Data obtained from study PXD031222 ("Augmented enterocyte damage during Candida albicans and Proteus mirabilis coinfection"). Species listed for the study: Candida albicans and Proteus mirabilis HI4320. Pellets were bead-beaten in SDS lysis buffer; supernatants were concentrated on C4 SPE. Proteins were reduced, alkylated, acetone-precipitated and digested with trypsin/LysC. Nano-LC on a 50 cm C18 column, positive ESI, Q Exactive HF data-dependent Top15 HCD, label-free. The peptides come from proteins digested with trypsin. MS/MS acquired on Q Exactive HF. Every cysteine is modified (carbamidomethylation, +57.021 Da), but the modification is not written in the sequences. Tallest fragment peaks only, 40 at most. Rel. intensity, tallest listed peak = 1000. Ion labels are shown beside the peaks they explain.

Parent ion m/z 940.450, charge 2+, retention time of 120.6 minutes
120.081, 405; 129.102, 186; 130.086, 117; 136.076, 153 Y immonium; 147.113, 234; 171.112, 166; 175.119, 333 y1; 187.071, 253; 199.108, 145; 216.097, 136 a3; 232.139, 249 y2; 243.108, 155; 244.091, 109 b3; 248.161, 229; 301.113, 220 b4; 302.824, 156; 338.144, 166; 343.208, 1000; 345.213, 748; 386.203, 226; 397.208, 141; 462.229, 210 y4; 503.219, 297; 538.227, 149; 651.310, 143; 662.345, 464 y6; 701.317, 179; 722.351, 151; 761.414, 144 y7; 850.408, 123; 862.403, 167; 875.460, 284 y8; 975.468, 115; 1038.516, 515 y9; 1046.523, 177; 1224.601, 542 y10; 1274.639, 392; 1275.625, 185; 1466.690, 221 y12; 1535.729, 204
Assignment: GGEGINQWYNVSLTEGR - 0.99
Modified residues: none
Molecular formula: C81H122N24O28
Bond coverage: 11 of 16
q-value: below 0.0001
Precursor neutral mass: 1878.885 Da
Order not fixed by the main ion series: G1-E3, N6-Q7, S12-L13, T14-E15
Likely co-fragmented peptide: GSSRDPVYLALDFNPTK/2 at m/z 940.48, with y1 147.113, y2 248.161, y3 345.213, b5 503.219, b8 862.403, b10 1046.523, b12 1274.639